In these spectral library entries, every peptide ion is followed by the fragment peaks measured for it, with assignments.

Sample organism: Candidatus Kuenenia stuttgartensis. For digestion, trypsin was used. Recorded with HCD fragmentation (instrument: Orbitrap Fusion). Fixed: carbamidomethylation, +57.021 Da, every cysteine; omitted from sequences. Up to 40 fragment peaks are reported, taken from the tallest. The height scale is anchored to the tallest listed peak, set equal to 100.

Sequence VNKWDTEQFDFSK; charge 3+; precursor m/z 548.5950
854.539,100.0;
643.312,78.1;
216.135,69.5 y2-H2O;
129.103,58.7 y1-H2O;
381.215,46.8 y3;
771.371,46.0 y6;
120.081,43.6 imm F;
496.243,40.4 y4;
234.146,40.2 y2;
741.454,39.4;
754.344,39.3 y6-NH3;
244.130,35.7;
1302.570,33.3 y10;
642.385,32.9;
226.120,31.4;
543.316,28.7;
1116.490,27.7 y9;
136.076,25.6;
147.114,20.9 y1;
178.054,20.4;
326.209,19.8;
243.146,18.7 int(NK);
175.120,17.3;
209.093,17.3;
772.858,16.5 y12 2+;
753.360,16.4 y6-H2O;
173.471,16.4;
198.125,15.8;
357.215,15.7;
1001.463,15.2;
531.775,15.2;
900.415,14.2 y7;
159.093,13.5 imm W;
429.226,13.4 int(NKW);
715.837,13.3 y11 2+;
544.254,13.1 int(NKWD);
922.483,12.6;
377.184,11.9 y6-H2O 2+;
229.156,11.3;
764.348,11.3 y12-NH3 2+
Certainty: 0.99

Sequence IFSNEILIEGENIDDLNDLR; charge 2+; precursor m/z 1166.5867
1402.650,100.0 y12;
1273.607,95.8 y11;
173.472,83.2;
288.204,74.8 y2;
1515.735,65.5 y13;
591.280,63.3 b5;
1628.820,56.6 y14;
478.196,44.3 int(FSNE);
704.364,43.8 b6;
630.360,39.0 y5;
745.387,37.5 y6;
860.415,34.4 y7;
178.054,33.6;
1087.543,33.5 y9;
444.211,32.4 int(SNEI);
1384.639,28.2 y12-H2O;
659.342,27.2;
331.126,26.8 int(SNE);
800.422,25.7 b7-NH3;
574.252,21.6 b5-NH3;
687.336,21.4 b6-NH3;
817.451,20.3 b7;
210.027,20.2;
357.178,20.1 int(NEI);
557.296,18.6;
128.403,18.6;
136.624,18.4;
145.558,18.0;
772.426,17.8;
166.223,17.7;
145.583,17.6;
155.449,17.6;
136.553,17.5;
175.120,17.3 y1;
621.862,17.3;
223.903,17.1;
387.513,17.0;
244.094,16.9 int(NE);
166.357,16.9;
166.121,16.5
Certainty: 0.99